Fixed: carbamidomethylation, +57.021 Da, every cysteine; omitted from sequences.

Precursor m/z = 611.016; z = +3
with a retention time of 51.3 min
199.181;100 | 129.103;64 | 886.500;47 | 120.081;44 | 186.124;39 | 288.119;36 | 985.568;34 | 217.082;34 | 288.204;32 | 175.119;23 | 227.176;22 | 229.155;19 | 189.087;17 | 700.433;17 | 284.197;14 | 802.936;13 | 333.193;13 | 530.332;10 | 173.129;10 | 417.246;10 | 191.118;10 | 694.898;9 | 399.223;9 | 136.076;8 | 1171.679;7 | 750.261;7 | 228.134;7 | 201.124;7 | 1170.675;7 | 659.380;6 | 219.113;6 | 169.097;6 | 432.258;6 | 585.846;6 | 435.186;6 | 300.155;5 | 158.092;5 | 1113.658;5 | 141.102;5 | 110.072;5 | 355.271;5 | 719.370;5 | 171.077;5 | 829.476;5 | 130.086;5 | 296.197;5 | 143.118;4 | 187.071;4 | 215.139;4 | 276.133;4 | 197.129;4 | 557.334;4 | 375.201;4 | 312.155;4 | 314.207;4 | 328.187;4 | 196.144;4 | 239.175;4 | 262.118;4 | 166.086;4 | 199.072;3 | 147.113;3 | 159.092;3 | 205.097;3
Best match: LLSEAFGKVGEGLIELR (prob. 99%)
Mods: none; Elemental formula: C83H139N21O25; Explained intensity: 77%; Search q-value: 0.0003
What each peak is: 199.181 [a2], 886.500 [y8], 120.081 [Imm-F], 186.124 [internal GK], 288.119 [internal SEA], 985.568 [y9], 217.082 [internal SE], 288.204 [y2], 175.119 [y1], 227.176 [b2], 189.087 [internal SE-CO], 700.433 [y6], 284.197 [internal GLI], 802.936 [y15^2], 333.193 [internal FGK], 530.332 [y4], 173.129 [internal LS-CO], 417.246 [y3], 191.118 [internal AF-CO], 694.898 [y13^2], 1171.679 [y11 iso1], 201.124 [internal LS], 1170.675 [y11], 659.380 [y12^2], 219.113 [internal AF], 432.258 [internal FGKV], 585.846 [y11^2], 435.186 [internal SEAF], 300.155 [internal EGL], 158.092 [y1-NH3], 1113.658 [y10], 829.476 [y7], 296.197 [b3-H2O], 187.071 [internal GE], 276.133 [internal AFG], 557.334 [y10^2], 314.207 [b3], 199.072 [internal SE-H2O], 205.097 [internal FG]

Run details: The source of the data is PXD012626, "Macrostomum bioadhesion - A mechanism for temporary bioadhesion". The sample was obtained from Macrostomum lignano. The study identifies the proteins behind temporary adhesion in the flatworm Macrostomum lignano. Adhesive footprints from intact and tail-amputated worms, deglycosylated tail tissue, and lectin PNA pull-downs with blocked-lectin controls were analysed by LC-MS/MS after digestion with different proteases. Proteins were cut into peptides with trypsin. Mass spectrometer Q Exactive, fragmentation HCD.